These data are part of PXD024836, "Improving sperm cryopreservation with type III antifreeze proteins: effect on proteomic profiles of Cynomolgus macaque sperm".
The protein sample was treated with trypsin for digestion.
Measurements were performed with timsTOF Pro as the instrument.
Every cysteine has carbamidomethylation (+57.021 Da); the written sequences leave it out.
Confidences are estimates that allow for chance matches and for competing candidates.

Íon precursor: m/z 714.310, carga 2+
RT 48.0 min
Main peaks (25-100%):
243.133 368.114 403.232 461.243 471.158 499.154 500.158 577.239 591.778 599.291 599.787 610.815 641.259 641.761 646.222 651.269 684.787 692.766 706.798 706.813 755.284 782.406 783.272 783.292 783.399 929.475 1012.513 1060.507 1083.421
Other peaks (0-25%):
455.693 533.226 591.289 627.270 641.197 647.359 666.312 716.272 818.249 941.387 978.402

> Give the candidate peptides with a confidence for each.
DDHMFHIEGAQK, probability 0.99

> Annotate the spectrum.
b3 at 368.114, y4 at 403.232, a4 at 471.158, b4 at 499.154, b10++ at 577.239, y10++ at 599.291, b11++ at 641.259, b11++ M+1 at 641.761, b5 at 646.222, a6 at 755.284, y7 at 782.406, b6 at 783.292, y8 at 929.475, y9 at 1060.507